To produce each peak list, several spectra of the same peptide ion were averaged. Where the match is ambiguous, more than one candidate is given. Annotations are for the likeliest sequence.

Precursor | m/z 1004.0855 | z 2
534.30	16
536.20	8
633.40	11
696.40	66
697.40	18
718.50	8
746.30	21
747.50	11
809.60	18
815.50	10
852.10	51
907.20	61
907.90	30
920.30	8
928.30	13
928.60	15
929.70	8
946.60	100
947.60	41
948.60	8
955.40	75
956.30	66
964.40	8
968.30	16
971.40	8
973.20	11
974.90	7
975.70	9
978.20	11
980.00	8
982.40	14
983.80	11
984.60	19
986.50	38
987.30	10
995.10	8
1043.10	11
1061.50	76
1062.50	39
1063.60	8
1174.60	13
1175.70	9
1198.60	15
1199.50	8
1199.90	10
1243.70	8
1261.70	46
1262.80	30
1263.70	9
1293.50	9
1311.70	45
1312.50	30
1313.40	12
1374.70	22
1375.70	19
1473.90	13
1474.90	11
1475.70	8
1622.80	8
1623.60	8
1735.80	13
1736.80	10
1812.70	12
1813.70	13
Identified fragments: 696.40 = y6 | 809.60 = y7 +L | 1061.50 = y9 +DH | 1174.60 = y10 +I | 1261.70 = y11 +S | 1374.70 = y12 +I | 1473.90 = y13 +V | 907.20 = y16^2+ +PLE | 955.40 = y17^2+ +P | 534.30 = b5 | 633.40 = b6 +V | 746.30 = b7 +I | 1198.60 = b11 | 1311.70 = b12 +L | 1622.80 = b15 +PTL | 1735.80 = b16 +L | 1243.70 = y11-H2O | 815.50 = b8-H2O | 718.50 = a7 | 928.60 = b9-H2O or y8-H2O | 946.60 = y8 or b9 | 995.10 = parent-H2O^2+ | 697.40 = y6 13C | 1062.50 = y9 13C | 1175.70 = y10 13C | 1199.50 = b11 13C | 1262.80 = y11 13C | 1312.50 = b12 13C | 1375.70 = y12 13C | 1474.90 = y13 13C | 1736.80 = b16 13C
Best match: PPPLEVISIDHLPTLLPR [confident, 99%]
Elemental formula: C94H155N23O25
Theoretical neutral mass: 2006.1564 Da
Protein: Saccharopine dehydrogenase [NAD(+), L-lysine-forming] (lys3, Q09694)
Residues: 311-328

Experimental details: The sample was taken from Schizosaccharomyces pombe. Fragmentation mode: CID. Expect fragment mass errors of up to 0.5 m/z.